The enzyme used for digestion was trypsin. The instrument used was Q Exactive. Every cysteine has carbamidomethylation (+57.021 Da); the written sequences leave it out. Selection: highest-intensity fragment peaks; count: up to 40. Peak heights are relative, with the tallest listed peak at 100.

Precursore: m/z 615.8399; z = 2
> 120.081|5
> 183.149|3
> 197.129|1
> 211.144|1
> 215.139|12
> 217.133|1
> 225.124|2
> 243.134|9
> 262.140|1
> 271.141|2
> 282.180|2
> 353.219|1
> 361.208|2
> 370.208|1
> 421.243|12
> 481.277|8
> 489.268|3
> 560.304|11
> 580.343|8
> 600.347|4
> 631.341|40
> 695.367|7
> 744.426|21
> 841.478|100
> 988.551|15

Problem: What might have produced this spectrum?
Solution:
1. ELFPIAAQVDK (prob. 0.99)

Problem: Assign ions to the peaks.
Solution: 262.140 y_2 +DK, 361.208 y_3 +V, 489.268 y_4 +Q, 560.304 y_5 +A, 631.341 y_6 +A, 744.426 y_7 +I, 841.478 y_8 +P, 421.243 y_8^2, 988.551 y_9 +F, 243.134 b_2 +EL, 225.124 b_2-H2O, 215.139 a_2, 183.149 internal PI-CO, 211.144 internal PI, 271.141 internal AAQ, 282.180 internal PIA, 353.219 internal PIAA, 370.208 internal AAQV, 481.277 internal PIAAQ, 580.343 internal PIAAQV, 120.081 imm F